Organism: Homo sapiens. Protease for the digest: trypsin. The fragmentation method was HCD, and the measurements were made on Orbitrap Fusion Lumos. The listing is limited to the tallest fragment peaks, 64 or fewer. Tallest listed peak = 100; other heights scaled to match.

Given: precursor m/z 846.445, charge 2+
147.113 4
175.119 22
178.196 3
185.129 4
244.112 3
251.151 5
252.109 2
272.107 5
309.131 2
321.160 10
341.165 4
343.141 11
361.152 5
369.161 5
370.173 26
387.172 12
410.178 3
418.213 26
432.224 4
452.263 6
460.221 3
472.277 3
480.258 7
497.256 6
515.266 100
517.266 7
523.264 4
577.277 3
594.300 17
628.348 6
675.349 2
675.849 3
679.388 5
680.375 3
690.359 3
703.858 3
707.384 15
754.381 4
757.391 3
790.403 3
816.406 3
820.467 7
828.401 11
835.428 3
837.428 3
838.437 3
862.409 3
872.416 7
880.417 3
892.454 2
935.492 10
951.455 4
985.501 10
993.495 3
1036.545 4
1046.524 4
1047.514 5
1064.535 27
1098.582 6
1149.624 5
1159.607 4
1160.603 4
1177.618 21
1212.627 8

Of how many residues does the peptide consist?
The peptide is 15 residues long.

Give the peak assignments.
y4+	515.266
b10+	1064.535
y3+	418.213
b11+	1177.618
b6+	594.300
b7+	707.384
y2+	321.160
b9+	935.492
y8+	985.501
y10+	1212.627
b5+	480.258
b8+	820.467
y7+	872.416
a5+	452.263
y5+	628.348
y9+	1098.582
y4-H2O+	497.256
int PC(+71.04)	272.107
a11+	1149.624
int PPC(+71.04)	369.161
a7+	679.388
b10-NH3+	1047.514
b11-NH3+	1160.603
b11-H2O+	1159.607
a10+	1036.545
y13++	754.381
y1+	147.113
b10-H2O+	1046.524
b2+	185.129
y6+	757.391
y11++ isotope	675.849
b7-NH3+	690.359
int PC(+71.04)-CO	244.112
int TGHN	410.178
b6-NH3+	577.277
y12++	703.858
int GHN	309.131
y11++	675.349
int HN	252.109

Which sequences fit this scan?
IATGHNIIDELPPC(+71.04)K, 90%

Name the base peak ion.
m/z 515.266: y4+, the last 4 residues (PPCK), charge 1+.

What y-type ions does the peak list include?
y1, y2, y3, y4, y5, y6, y7, y8, y9, y10, y11, y12 and y13.

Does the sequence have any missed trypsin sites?
Zero missed sites.